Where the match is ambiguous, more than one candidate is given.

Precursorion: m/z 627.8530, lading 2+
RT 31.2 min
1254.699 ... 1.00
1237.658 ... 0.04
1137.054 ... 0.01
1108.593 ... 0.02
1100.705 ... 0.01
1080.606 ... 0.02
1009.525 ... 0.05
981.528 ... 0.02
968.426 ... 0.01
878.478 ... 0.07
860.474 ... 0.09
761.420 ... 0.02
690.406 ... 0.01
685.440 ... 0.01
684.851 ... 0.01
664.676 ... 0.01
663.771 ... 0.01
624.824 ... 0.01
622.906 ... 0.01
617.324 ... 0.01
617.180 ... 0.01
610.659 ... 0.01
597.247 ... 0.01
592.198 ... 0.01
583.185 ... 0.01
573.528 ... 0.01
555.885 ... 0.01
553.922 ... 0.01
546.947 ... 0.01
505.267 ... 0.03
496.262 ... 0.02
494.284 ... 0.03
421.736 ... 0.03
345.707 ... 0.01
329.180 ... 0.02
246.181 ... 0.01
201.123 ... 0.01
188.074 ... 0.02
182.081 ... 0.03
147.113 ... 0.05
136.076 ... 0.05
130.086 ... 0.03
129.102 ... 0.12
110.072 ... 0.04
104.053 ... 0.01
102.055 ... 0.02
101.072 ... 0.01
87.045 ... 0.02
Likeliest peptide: SRIHPVSTMVK 95%
Modifications: none; Monoisotopic mass: 1253.6914 Da; Precursor mass error: +0.0 ppm; Protein: L-lactate dehydrogenase B chain (LDHB, P07195); Protein's organism: Homo sapiens; Neutral mass: 1253.691 Da
Annotation:
1254.699 parent
129.102 y1-H2O
860.474 b8-H2O
878.478 b8
1009.525 b9
147.113 y1
110.072 imm H
505.267 b9++
494.284 b4
130.086 y1-NH3
1108.593 b10
981.528 a9
761.420 y7
496.262 b9-H2O++
690.406 b6
246.181 y2
104.053 imm M
345.707 b6++

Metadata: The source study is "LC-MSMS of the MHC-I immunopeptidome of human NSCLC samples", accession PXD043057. The analysed material came from Homo sapiens. The sample: material: lung tumor tissue; clinical group: non-small cell lung carcinoma; extract: MHC class I immunoprecipitation (W6/32), eluted peptides. The peptides were measured without protease digestion. The instrument in this experiment was orbitrap.